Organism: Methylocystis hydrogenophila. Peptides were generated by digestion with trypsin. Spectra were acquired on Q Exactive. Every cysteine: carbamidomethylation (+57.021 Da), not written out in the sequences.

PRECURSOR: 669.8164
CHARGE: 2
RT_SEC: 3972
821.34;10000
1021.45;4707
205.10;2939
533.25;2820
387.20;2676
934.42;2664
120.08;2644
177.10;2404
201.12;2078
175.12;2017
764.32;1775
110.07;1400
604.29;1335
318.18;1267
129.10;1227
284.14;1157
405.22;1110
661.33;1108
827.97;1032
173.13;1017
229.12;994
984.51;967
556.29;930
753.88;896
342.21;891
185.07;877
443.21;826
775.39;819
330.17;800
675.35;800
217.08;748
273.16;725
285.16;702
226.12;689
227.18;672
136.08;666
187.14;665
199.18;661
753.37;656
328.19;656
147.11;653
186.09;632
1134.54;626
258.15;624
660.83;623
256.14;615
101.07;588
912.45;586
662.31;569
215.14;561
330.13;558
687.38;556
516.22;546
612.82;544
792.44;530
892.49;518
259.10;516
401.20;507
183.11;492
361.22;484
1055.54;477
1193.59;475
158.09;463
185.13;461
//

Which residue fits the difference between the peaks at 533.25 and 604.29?
Measured gap 71.04 versus residue mass 71.04: a match to alanine (A).

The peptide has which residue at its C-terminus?
R (arginine).

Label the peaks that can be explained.
175.12 (y1), 533.25 (y4), 604.29 (y5), 764.32 (y6), 821.34 (y7), 934.42 (y8), 1021.45 (y9), 1134.54 (y10), 205.10 (b2), 318.18 (b3), 405.22 (b4), 158.09 (y1-NH3), 516.22 (y4-NH3), 387.20 (b4-H2O), 177.10 (a2), 173.13 (int. LS-CO), 183.11 (int. LS-H2O), 201.12 (int. LS), 258.15 (int. SIG), 120.08 (imm(F))

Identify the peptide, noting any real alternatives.
GFLSIGCAPCTR (prob. 99%)

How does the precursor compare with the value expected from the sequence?
Theoretical m/z = 669.8183, thus error = -2.8 ppm.

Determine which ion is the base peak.
m/z 821.34 is identified as y7, representing the last 7 residues (GCAPCTR), charge 1+.

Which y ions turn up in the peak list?
y1, y4, y5, y6, y7, y8, y9 and y10.